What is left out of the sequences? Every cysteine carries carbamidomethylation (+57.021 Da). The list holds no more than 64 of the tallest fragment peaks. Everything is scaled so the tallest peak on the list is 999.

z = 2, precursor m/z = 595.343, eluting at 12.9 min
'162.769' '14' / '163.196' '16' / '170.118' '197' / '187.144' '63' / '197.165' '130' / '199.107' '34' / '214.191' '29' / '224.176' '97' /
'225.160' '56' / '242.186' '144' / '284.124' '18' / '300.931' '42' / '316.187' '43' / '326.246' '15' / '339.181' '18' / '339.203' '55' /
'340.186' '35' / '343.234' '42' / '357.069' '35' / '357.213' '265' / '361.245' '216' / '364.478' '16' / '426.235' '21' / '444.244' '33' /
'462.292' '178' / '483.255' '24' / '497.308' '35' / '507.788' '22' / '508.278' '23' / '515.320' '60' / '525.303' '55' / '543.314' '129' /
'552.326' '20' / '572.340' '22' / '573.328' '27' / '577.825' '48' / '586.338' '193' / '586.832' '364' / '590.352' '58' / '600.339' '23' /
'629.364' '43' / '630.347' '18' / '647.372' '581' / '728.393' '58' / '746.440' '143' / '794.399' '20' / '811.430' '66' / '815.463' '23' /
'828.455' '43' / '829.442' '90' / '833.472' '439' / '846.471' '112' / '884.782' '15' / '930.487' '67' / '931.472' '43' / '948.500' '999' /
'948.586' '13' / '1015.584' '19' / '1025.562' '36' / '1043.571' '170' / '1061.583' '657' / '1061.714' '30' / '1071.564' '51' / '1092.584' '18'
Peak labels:
- y2, 361.245
- y3, 462.292
- y4, 590.352
- y5, 647.372
- y6, 746.440
- y7, 833.472
- y8, 948.500
- y9, 1061.583
- b2, 242.186
- b3, 357.213
- b4, 444.244
- b5, 543.314
- b6, 600.339
- b7, 728.393
- b8, 829.442
- b9, 1043.571
- y2-H2O, 343.234
- y4-H2O, 572.340
- y4-NH3, 573.328
- y5-H2O, 629.364
- y5-NH3, 630.347
- y7-H2O, 815.463
- y8-H2O, 930.487
- y8-NH3, 931.472
- b2-H2O, 224.176
- b2-NH3, 225.160
- b3-H2O, 339.203
- b3-NH3, 340.186
- b4-H2O, 426.235
- b5-H2O, 525.303
- b8-H2O, 811.430
- b9-H2O, 1025.562
- a2, 214.191
- a5, 515.320
- a9, 1015.584
- p-H2O 2+, 586.338
- p-NH3 2+, 586.832
- internal TK[hydroxyisobutyryl], 316.187
Proposed peptide: KLDSVGQTK[hydroxyisobutyryl]K, 90%
Monoisotopic mass: 1188.6714 Da
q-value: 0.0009
Observed mass: 1188.671 Da
Residues whose order the peaks leave open: none

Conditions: Proteome-wide survey of lysine lactylation in the necrotrophic plant pathogen Botrytis cinerea. Mycelial proteins from a pooled set of cultures were digested, lactylated peptides were enriched with a pan anti-lactyllysine antibody and identified by LC-MS/MS; there is no comparison between conditions. Sample conditions: organism: Botrytis cinerea; strain: B05.10; material: mycelium; genotype: wild type; medium: YEPD; extract: anti-lactyllysine enriched tryptic peptides. The protease used was trypsin. Spectra were acquired by HCD fragmentation; the instrument was Q Exactive HF.